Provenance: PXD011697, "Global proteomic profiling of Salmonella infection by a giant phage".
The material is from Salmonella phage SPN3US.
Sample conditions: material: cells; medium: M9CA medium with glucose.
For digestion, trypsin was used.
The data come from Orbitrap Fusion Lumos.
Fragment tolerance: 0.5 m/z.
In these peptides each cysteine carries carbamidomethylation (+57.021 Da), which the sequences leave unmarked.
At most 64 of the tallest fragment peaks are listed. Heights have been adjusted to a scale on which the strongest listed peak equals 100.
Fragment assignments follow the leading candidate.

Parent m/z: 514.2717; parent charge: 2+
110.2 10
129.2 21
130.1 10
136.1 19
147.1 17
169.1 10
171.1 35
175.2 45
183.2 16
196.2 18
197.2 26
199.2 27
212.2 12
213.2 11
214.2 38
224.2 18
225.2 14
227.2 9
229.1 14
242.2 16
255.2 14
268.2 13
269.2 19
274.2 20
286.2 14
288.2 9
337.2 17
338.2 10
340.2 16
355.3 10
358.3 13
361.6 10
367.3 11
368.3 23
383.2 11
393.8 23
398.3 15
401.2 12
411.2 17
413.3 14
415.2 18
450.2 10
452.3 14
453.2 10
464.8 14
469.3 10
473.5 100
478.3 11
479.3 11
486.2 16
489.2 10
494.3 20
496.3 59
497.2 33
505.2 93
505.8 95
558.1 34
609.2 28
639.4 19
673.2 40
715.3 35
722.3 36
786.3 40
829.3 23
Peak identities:
- 175.2: y_1 +R
- 274.2: y_2 +V
- 411.2: y_3 +H
- 558.1: y_4 +M(ox)
- 673.2: y_5 +D
- 786.3: y_6 +I
- 393.8: y_6 2+
- 242.2: b_2 +QL
- 355.3: b_3 +I
- 224.2: b_2-H2O
- 452.3: b_4-H2O
- 214.2: a_2
- 337.2: b_3-H2O or y_5 2+
- 505.2: p-H2O 2+
- 110.2: H immonium
Assignment: QLIDM(ox)HVR
Match confidence: 99%
Also possible: none
PTMs: oxidation on M5; Elemental formula: C43H74N14O13S; Precursor error: +0.8 ppm; Backbone bonds with an ion: 6 of 7; Precursor neutral mass: 1026.529 Da; Order not shown by the fragments: Q1-L2